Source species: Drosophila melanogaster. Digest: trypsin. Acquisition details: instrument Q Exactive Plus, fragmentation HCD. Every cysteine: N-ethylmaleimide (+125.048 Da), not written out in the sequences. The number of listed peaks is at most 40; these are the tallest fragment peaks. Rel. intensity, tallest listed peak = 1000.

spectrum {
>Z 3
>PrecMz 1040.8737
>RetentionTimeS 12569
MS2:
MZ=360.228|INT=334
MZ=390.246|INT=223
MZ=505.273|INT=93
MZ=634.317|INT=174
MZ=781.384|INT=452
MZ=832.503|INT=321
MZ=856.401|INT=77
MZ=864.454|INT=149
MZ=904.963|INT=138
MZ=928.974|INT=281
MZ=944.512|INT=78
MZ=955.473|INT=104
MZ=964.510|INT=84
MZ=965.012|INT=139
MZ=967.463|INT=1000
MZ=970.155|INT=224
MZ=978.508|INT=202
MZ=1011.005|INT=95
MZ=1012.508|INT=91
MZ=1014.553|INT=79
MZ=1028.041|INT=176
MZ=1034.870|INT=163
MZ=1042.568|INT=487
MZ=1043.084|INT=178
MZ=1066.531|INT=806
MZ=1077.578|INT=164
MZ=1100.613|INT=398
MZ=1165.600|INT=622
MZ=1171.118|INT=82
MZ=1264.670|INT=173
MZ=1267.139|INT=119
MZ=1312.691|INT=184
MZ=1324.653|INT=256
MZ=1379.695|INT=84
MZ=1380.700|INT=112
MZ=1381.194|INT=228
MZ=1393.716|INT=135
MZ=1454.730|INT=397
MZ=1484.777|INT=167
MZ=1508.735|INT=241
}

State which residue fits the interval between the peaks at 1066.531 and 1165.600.
The separation is 99.069, consistent with valine (V) at residue mass 99.068.

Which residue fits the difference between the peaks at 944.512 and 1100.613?
Here the gap is 156.101, a match for arginine (R) with its residue mass of 156.101.

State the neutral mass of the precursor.
Evaluating 3 × (m/z − 1.00728) gives 3119.599 Da.

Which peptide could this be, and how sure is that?
VIFLDENLRPDTAKDEVVVWFEDSKR
Reliability: 99%

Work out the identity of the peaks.
967.463 [y7], 1066.531 [y8], 1165.600 [y9], 781.384 [y6], 1100.613 [b9], 1454.730 [y24++], 360.228 [b3], 928.974 [b16++], 1324.653 [y22++], 1508.735 [y12], 1381.194 [y23++], 970.155 [y24+++], 390.246 [y3], 978.508 [b17++], 1312.691 [b11], 1028.041 [b18++], 634.317 [y5], 1264.670 [y10], 1484.777 [b13], 1077.578 [b19++], 1034.870 [prec-H2O+++], 864.454 [b15++], 904.963 [y15++], 1393.716 [y11], 1267.139 [y21++], 1011.005 [y17++], 505.273 [y4], 944.512 [b8]